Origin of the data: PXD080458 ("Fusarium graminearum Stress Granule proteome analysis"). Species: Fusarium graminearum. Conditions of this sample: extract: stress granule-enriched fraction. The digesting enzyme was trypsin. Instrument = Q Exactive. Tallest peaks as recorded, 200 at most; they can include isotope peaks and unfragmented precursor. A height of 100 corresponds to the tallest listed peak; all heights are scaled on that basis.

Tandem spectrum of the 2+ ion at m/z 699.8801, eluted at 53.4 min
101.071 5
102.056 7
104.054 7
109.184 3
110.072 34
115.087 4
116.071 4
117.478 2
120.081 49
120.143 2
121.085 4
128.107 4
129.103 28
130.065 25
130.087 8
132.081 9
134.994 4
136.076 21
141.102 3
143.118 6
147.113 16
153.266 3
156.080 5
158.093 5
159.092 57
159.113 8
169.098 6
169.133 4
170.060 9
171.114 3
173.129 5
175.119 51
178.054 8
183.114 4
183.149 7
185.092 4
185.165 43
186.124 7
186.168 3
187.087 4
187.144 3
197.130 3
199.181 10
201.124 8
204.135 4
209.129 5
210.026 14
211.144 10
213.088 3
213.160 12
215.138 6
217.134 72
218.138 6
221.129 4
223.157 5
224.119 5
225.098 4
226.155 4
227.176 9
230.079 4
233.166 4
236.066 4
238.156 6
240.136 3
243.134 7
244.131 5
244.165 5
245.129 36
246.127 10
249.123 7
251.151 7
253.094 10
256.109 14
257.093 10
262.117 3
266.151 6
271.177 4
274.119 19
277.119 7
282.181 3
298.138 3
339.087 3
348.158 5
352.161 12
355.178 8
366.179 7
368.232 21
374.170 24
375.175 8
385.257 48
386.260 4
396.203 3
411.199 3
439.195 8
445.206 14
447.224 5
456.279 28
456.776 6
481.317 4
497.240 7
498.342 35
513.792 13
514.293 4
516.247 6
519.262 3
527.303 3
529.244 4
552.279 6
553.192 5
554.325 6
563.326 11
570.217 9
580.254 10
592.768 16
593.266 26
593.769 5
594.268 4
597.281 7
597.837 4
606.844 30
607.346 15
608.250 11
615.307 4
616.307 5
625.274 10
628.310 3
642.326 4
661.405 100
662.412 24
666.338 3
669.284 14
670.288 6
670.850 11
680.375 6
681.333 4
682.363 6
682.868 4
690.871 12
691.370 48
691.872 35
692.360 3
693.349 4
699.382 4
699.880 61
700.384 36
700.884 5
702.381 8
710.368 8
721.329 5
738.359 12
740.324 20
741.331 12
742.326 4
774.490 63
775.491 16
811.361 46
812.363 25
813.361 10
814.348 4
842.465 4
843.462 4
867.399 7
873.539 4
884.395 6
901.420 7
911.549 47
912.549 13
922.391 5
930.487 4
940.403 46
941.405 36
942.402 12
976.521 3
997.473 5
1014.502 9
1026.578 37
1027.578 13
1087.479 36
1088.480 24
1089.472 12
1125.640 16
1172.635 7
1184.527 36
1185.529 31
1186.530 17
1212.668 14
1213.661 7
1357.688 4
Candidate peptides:
#1 WSVDHLYLPLR | 0.99
Modified residues: none | Elemental formula: C67H99N17O16 | Cleavages seen: 9 of 10 | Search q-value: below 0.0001
Labelled peaks: 175.119 y(1)+, 385.257 y(3)+, 498.342 y(4)+, 661.405 y(5)+, 774.490 y(6)+, 911.549 y(7)+, 456.279 y(7)++, 1026.578 y(8)+, 513.792 y(8)++, 1125.640 y(9)+, 563.326 y(9)++, 1212.668 y(10)+, 606.844 y(10)++, 274.119 b(2)+, 625.274 b(5)+, 738.359 b(6)+, 901.420 b(7)+, 1014.502 b(8)+, 158.093 y(1)-NH3+, 271.177 y(2)-NH3+, 368.232 y(3)-NH3+, 481.317 y(4)-NH3+, 554.325 y(9)-H2O++, 597.837 y(10)-H2O++, 256.109 b(2)-H2O+, 355.178 b(3)-H2O+, 246.127 a(2)+, 597.281 a(5)+, 710.368 a(6)+, 690.871 parent-H2O++, 691.370 parent-NH3++, 699.880 parent++, 183.149 int LP-CO, 211.144 int LP, 223.157 int HL-CO, 225.098 int DH-CO, 251.151 int HL, 253.094 int DH, 352.161 int VDH, 366.179 int DHL, 439.195 int SVDH, 529.244 int DHLY, 110.072 imm(H), 136.076 imm(Y), 159.092 imm(W), 386.260 y(3)+ isotope, 456.776 y(7)++ isotope, 514.293 y(8)++ isotope, 607.346 y(10)++ isotope, 662.412 y(5)+ isotope, 691.872 parent-NH3++ isotope, 700.384 parent++ isotope, 700.884 parent++ 2nd isotope, 775.491 y(6)+ isotope, 912.549 y(7)+ isotope, 1027.578 y(8)+ isotope, 1213.661 y(10)+ isotope